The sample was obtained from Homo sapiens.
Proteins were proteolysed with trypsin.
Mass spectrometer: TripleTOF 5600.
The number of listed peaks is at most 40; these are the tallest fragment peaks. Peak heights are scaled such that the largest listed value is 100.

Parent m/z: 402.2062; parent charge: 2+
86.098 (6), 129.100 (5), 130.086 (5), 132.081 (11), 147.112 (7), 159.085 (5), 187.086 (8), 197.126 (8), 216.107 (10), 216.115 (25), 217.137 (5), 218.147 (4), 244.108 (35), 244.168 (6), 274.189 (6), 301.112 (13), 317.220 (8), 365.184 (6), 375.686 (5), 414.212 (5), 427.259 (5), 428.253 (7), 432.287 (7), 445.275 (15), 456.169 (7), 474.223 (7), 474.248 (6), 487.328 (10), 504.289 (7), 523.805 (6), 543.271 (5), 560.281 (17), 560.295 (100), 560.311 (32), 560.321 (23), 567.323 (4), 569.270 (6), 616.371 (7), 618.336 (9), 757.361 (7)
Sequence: GWDQGLK
Confidence in the match: 0.99
Mods: none
Elemental formula: C36H54N10O11
Calculated mass: 802.3974 Da
Share of listed intensity explained: 35%
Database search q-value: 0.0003
Order not fixed by the main ion series: G1-W2, G5-L6
Ions assigned:
  86.098 imm L/I
  130.086 y1-NH3
  147.112 y1
  216.115 a2
  244.108 b2
  301.112 internal-DQG
  317.220 y3
  365.184 y6-NH3 2+
  428.253 y4-NH3
  445.275 y4
  543.271 y5-NH3
  560.311 y5